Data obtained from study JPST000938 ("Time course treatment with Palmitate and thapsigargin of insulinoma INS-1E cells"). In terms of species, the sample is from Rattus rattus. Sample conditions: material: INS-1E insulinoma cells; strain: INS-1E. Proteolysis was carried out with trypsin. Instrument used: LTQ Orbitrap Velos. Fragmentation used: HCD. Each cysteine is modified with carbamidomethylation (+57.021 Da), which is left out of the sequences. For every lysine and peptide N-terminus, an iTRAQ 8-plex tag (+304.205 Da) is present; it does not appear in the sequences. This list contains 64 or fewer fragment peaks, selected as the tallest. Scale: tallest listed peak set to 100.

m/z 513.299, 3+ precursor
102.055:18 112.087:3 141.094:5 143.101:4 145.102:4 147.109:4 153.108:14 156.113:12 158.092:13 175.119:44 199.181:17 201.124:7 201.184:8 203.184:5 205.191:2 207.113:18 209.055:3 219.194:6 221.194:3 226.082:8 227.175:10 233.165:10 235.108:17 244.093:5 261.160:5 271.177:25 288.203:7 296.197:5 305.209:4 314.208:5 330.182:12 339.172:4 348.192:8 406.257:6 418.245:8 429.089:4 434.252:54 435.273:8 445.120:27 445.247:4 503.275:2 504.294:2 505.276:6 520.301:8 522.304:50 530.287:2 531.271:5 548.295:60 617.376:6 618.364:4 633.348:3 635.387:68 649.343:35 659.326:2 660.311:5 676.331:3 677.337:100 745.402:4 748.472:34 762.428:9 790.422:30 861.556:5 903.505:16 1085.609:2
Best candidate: ENELIISFLR 99%
Theoretical neutral mass: 1536.8818 Da; Intensity explained: 86%; Bonds covered: 9 of 9; Order not shown by the fragments: none
Peak identities: 175.119 y1 | 288.203 y2 | 435.273 y3 | 522.304 y4 | 635.387 y5 | 748.472 y6 | 861.556 y7 | 434.252 b1 | 548.295 b2 | 677.337 b3 | 790.422 b4 | 903.505 b5 | 158.092 y1-NH3 | 271.177 y2-NH3 | 418.245 y3-NH3 | 504.294 y4-H2O | 505.276 y4-NH3 | 617.376 y5-H2O | 618.364 y5-NH3 | 530.287 b2-H2O | 531.271 b2-NH3 | 659.326 b3-H2O | 660.311 b3-NH3 | 1085.609 b7-H2O | 406.257 a1 | 520.301 a2 | 649.343 a3 | 762.428 a4 | 199.181 internal-LI-CO | 201.124 internal-IS | 207.113 internal-SF-CO | 226.082 internal-NE-H2O | 227.175 internal-LI | 233.165 internal-FL-CO | 235.108 internal-SF | 244.093 internal-NE | 261.160 internal-FL | 296.197 internal-IIS-H2O | 314.208 internal-IIS | 330.182 internal-ISF-H2O | 348.192 internal-ISF | 102.055 imm. E | 112.087 imm. R-NH3 | 305.209 cleaved tag